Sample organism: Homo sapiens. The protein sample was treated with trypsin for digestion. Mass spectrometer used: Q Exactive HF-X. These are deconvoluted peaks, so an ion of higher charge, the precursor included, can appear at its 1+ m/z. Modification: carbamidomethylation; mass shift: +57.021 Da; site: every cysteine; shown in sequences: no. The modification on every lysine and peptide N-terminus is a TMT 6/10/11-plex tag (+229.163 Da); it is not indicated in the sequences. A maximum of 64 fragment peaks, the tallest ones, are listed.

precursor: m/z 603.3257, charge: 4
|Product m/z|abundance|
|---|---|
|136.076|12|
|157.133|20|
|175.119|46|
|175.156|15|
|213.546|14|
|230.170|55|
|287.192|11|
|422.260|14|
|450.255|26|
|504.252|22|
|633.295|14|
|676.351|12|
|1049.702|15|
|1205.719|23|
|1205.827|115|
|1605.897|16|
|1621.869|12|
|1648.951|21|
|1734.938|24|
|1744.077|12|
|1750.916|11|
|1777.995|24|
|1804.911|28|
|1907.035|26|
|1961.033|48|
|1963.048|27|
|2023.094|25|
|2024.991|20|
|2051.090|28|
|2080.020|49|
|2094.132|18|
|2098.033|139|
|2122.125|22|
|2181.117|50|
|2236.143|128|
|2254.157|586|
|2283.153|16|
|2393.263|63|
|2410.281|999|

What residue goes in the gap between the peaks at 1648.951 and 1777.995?
A gap of 129.044 fits glutamate (E), residue mass 129.043.

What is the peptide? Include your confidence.
GYPEEKKEEEGSANR
Chance of being right: 0.99
Alternatives: none

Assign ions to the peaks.
Y immonium 136.08; y1 175.12; cleaved tag 230.17; b1 287.19; a2 422.26; b2 450.26; y5 504.25; y6 633.30; b4 676.35; y10 1605.90; b8 1648.95; y11 1734.94; b9 1778.00; b10 1907.04; y13 1961.03; a12 2023.09; b12 2051.09; a13 2094.13; b13 2122.13; precursor 2410.28

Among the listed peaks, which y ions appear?
y1, y5, y6, y10, y11 and y13.

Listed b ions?
b1, b2, b4, b8, b9, b10, b12 and b13.